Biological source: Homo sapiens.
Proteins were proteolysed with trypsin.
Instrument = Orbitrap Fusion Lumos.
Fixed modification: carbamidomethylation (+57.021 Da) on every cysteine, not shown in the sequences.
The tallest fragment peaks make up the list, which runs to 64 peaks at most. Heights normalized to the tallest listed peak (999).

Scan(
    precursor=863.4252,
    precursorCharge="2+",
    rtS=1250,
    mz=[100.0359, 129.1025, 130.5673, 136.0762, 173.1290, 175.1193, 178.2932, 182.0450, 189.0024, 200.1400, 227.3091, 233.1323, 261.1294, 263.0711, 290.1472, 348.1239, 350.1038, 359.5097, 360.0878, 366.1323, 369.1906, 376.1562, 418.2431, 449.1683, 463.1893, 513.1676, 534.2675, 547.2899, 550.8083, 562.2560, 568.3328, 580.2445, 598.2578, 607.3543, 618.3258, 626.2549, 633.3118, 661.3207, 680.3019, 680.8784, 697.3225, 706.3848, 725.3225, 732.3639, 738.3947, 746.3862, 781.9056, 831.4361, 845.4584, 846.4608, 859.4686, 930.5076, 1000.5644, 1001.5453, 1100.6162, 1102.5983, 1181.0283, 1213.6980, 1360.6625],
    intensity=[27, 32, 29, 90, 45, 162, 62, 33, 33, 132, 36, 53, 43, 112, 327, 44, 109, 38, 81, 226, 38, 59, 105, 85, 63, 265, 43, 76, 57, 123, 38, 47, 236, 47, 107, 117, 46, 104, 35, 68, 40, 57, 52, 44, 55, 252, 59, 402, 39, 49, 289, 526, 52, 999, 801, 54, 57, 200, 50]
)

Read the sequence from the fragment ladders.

Neutral mass 1724.836 Da (precursor m/z 863.4252, 2+).

y series, read from the C-terminus, beginning at water plus a proton (19.018):
y1 175.1193: +156.1015 = R
y2 290.1472: +115.0279 = perhaps D
y3 418.2431: +128.0959 = K
y4 547.2899: +129.0468 = E
y5 618.3258: +71.0359 = A
y6 746.3862: +128.0604 = Q
y7 859.4686: +113.0824 = L/I
y8 930.5076: +71.0390 = A
y9 1001.5453: +71.0377 = A
y10 1100.6162: +99.0709 = V
y11 1213.6980: +113.0818 = L/I
What remains between the final y ion and the whole peptide (MH+)? 512.15 = an open gap

b ladder, read from the N-terminal end, beginning with a proton (1.007):
b 366.1323: +365.1250 = an open gap
b 513.1676: +147.0353 = M(+15.99)
b 626.2549: +113.0873 = L/I
b 725.3225: +99.0676 = V

So far the sequence reads <gap 365.1250>M[Oxidation]LVAALQAEK<gap 115.0279>R, with masses in place of the unread parts. L = Leu or Ile.

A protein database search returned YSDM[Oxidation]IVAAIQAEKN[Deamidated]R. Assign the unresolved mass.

YSD accounts for the 365.1250 gap (calc. 365.122).
N[Deamidated] accounts for the 115.0279 gap (calc. 115.027).
The peptide's calculated mass is 1724.840 Da.

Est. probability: 0.99
Labelled peaks: imm(Y) = 136.0762, y1 = 175.1193, internal M[Oxidation]I-CO = 233.1323, internal M[Oxidation]I = 261.1294, internal DM[Oxidation] = 263.0711, y2 = 290.1472, b3-H2O = 348.1239, internal SDM[Oxidation] = 350.1038, b3 = 366.1323, internal DM[Oxidation]I = 376.1562, y3 = 418.2431, b4-CH4SO = 449.1683, internal SDM[Oxidation]I = 463.1893, b4 = 513.1676, y4 = 547.2899, y10++ = 550.8083, b5-CH4SO = 562.2560, a5 = 598.2578, y11++ = 607.3543, y5 = 618.3258, b5 = 626.2549, b6-CH4SO = 661.3207, y12++ = 680.8784, b6 = 725.3225, b7-CH4SO = 732.3639, y6 = 746.3862, y14++ = 781.9056, precursor-CH4SO++ = 831.4361, y7 = 859.4686, y8 = 930.5076, y9 = 1001.5453, y10 = 1100.6162, y11 = 1213.6980